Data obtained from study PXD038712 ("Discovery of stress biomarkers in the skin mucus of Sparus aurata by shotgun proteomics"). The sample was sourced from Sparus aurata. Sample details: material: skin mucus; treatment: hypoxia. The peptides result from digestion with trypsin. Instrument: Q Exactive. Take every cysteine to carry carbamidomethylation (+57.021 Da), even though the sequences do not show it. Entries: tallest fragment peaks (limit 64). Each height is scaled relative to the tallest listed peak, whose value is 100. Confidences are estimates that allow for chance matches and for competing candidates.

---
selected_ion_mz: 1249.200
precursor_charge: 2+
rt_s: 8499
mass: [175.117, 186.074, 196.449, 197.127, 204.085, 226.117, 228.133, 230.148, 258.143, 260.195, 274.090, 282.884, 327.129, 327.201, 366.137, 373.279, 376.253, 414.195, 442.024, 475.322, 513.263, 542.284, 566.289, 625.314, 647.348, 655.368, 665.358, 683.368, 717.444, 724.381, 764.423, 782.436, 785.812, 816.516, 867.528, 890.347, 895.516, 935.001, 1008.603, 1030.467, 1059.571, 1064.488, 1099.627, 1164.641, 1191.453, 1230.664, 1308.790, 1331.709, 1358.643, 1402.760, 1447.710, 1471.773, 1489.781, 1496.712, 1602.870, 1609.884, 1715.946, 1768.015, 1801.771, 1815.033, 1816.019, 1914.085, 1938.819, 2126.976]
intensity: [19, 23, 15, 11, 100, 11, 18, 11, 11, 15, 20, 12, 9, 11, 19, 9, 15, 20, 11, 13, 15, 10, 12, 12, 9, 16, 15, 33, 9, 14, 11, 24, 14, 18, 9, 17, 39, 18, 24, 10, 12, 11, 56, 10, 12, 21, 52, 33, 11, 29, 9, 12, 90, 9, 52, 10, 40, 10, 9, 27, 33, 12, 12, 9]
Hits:
1) LGPSTQVVLLSATMPADVLEVTKK, 0.99
Formula: C111H193N27O35S | Calculated monoisotopic mass: 2496.3873 Da | Species: Sparus aurata | Neutral mass: 2496.385 Da | Residues the ladder does not order: L1-Q6, P15-D17, L19-E20, T22-K24
Peak labels:
228.133  internal QV
230.148  internal TK
327.201  internal QVV
376.253  y3
414.195  internal PSTQ
475.322  y4
513.263  internal PSTQV
566.289  b6-H2O
625.314  internal PADVLE
665.358  b7-H2O
683.368  b7
717.444  y6
764.423  b8-H2O
782.436  b8
816.516  y7
867.528  a9
895.516  b9
1008.603  b10
1099.627  y10
1230.664  y11
1331.709  y12
1402.760  y13
1471.773  y14-H2O
1489.781  y14
1602.870  y15
1715.946  y16
1815.033  y17
1914.085  y18